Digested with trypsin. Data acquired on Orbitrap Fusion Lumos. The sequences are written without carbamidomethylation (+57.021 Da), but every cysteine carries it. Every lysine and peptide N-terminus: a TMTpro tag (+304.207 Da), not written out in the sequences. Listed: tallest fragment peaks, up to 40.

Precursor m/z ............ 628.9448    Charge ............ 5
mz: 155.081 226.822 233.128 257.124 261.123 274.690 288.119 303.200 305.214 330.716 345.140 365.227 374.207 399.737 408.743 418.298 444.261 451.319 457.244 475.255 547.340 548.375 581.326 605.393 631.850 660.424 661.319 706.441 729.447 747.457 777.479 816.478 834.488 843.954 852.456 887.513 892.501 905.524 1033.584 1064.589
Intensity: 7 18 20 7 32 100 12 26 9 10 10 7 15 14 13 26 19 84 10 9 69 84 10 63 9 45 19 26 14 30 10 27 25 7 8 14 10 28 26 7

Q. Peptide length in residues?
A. The peptide is 24 residues long.

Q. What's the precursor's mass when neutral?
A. 3139.688 Da; that is (m/z − 1.00728) times 5.

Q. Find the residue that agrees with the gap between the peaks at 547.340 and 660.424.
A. For a gap of 113.084, the match is leucine or isoleucine (L/I), with residue mass 113.084.

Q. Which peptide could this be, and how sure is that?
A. IELSSAQQTDVNLPYITADATGPK [very strong]

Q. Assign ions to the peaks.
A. y1 451.319, y2 548.375, y2^2 274.690, y3 605.393, y3^2 303.200, y4 706.441, y5 777.479, y6 892.501, y8 1064.589, b1 418.298, b2 547.340, b3 660.424, b4 747.457, b5 834.488, b6 905.524, b7 1033.584, b4-H2O 729.447, b5-H2O 816.478, b6-H2O 887.513, int(GP) 155.081, int(PY-CO) 233.128, int(QQ) 257.124, int(PY) 261.123, int(TAD) 288.119, int(QTD) 345.140, int(LPY) 374.207, int(PYIT) 475.255, int(PYITAD) 661.319, intact tag 305.214

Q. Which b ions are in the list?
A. b1, b2, b3, b4, b5, b6 and b7.